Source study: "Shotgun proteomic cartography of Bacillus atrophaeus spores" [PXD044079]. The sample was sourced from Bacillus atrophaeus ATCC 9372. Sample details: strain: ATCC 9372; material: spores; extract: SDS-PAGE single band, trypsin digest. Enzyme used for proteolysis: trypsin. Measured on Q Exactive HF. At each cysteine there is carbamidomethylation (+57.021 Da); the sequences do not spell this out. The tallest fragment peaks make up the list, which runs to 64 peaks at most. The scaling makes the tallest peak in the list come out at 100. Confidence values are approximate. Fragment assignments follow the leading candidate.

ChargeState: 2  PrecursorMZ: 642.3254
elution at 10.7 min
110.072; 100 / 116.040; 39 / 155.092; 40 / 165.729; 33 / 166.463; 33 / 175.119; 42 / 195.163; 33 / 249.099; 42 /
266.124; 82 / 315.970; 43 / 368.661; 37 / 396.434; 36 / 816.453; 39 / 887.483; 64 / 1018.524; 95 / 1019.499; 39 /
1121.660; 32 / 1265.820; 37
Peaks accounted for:
110.072	imm. H
175.119	y1
249.099	b2-17
266.124	b2
816.453	y6
887.483	y7
1018.524	y8
Best candidate: HQMAHYVNKR (high, 90%)
PTMs: none; Chemical formula: C55H86N20O14S; Monoisotopic mass: 1282.6353 Da; Bond coverage: 4 of 9; Protein: GTP-binding protein YqeH (BATR1942_11155, A0ABM5LZ54); Residues whose order the peaks leave open: H1-Q2, H5-K9